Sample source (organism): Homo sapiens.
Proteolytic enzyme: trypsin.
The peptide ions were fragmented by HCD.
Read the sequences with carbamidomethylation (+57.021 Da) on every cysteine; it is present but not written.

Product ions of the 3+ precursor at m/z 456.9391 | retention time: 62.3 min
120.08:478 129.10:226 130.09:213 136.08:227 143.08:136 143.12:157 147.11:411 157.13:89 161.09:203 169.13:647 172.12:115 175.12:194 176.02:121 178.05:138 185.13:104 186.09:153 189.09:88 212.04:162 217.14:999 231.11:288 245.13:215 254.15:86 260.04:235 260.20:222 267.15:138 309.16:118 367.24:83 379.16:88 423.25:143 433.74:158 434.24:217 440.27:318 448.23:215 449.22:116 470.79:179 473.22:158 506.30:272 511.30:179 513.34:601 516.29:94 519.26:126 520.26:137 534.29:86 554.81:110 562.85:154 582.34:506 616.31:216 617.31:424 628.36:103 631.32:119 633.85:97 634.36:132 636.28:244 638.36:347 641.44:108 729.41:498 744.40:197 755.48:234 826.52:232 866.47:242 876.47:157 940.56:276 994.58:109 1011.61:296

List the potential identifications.
IMIANANKPGVLK (confidence 0.99)

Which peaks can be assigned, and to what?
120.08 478 none
129.10 226 y1-H2O
130.09 213 y1-NH3
136.08 227 none
143.08 136 none
143.12 157 none
147.11 411 y1
157.13 89 none
161.09 203 none
169.13 647 none
172.12 115 none
175.12 194 none
176.02 121 none
178.05 138 none
185.13 104 none
186.09 153 none
189.09 88 none
212.04 162 none
217.14 999 a2
231.11 288 none
245.13 215 b2
254.15 86 PGV internal
260.04 235 none
260.20 222 y2
267.15 138 none
309.16 118 none
367.24 83 PGVL internal
379.16 88 none
423.25 143 none
433.74 158 none
434.24 217 none
440.27 318 none
448.23 215 none
449.22 116 none
470.79 179 y9++
473.22 158 none
506.30 272 y10++
511.30 179 none
513.34 601 y5
516.29 94 none
519.26 126 none
520.26 137 none
534.29 86 none
554.81 110 none
562.85 154 y11++
582.34 506 none
616.31 216 none
617.31 424 none
628.36 103 y12++
631.32 119 none
633.85 97 none
634.36 132 none
636.28 244 none
638.36 347 none
641.44 108 y6
729.41 498 none
744.40 197 none
755.48 234 y7
826.52 232 y8
866.47 242 none
876.47 157 none
940.56 276 y9
994.58 109 y10-NH3
1011.61 296 y10

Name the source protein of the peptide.
Calmegin (CLGN, O14967), residues 448 to 460.